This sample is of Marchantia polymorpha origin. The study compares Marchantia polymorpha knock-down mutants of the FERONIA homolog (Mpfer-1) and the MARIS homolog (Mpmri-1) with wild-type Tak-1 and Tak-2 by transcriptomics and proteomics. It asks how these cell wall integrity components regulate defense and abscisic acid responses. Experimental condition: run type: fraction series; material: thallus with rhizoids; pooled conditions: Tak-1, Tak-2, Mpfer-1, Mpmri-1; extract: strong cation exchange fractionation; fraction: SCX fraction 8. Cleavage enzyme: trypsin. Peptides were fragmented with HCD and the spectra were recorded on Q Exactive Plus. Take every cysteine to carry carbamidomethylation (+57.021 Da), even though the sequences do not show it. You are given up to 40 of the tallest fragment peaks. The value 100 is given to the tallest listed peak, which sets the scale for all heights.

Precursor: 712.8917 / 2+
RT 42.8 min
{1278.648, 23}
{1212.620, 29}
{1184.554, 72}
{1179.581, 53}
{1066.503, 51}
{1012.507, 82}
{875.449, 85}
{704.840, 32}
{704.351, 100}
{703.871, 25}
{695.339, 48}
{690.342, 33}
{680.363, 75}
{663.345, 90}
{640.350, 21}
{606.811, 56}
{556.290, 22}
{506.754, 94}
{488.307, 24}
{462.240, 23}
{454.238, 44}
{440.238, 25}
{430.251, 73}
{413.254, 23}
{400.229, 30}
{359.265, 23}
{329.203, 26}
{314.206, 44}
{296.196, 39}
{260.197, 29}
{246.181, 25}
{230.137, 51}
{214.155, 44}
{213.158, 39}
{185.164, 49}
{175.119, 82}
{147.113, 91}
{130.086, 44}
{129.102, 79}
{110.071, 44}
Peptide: VLTVHGSQDEIVK
Probability: 99%
Formula: C62H105N17O21
Monoisotopic mass: 1423.7671 Da
Precursor error: +1.2 ppm
Intensity explained: 56%
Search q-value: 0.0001
Residues whose order the peaks leave open: G6-D9
Identified fragments:
y1+: 147.113
y2+: 246.181
y3+: 359.265
y4+: 488.307
y8+: 875.449
y9+: 1012.507
y9++: 506.754
y10++: 556.290
y11+: 1212.620
y11++: 606.811
y12++: 663.345
b2+: 213.158
b3+: 314.206
b10+: 1066.503
b11+: 1179.581
b12+: 1278.648
y1-H2O+: 129.102
y1-NH3+: 130.086
b3-H2O+: 296.196
a2+: 185.164
Imm-H: 110.071